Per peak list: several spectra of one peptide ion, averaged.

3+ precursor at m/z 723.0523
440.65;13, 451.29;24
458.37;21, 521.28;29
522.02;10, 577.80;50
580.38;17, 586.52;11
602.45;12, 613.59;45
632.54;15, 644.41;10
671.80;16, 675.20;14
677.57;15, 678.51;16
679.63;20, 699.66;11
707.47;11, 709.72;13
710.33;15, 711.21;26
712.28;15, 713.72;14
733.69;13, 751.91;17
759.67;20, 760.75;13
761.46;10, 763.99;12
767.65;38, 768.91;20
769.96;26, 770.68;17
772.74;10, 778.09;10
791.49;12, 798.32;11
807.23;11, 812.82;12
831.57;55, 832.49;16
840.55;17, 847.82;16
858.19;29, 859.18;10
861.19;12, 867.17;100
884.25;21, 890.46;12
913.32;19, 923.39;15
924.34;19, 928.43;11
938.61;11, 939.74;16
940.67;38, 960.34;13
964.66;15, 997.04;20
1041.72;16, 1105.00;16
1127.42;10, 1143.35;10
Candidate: (itraq8)-MVDAWGGWNLFQGLLR (strong, 90%)
Modified residues: an iTRAQ 8-plex tag on the N-terminus; Chemical formula: C94[13C]7H151N26[15N]O24S; Calculated monoisotopic mass: 2166.1351 Da; Share of listed intensity explained: 13%; Bonds covered: 7 of 15; Stretches of unproven order: M1-D3, A4-G6, G7-F11
Matched peaks:
458.37  y4
586.52  y5
602.45  y10^2
759.67  y13^2
791.49  b11^2
884.25  b13^2
940.67  b14^2
997.04  b15^2

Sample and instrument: Organism(s): Arabidopsis thaliana. Dissociation method: CID. Fragment tolerance: 0.5 m/z.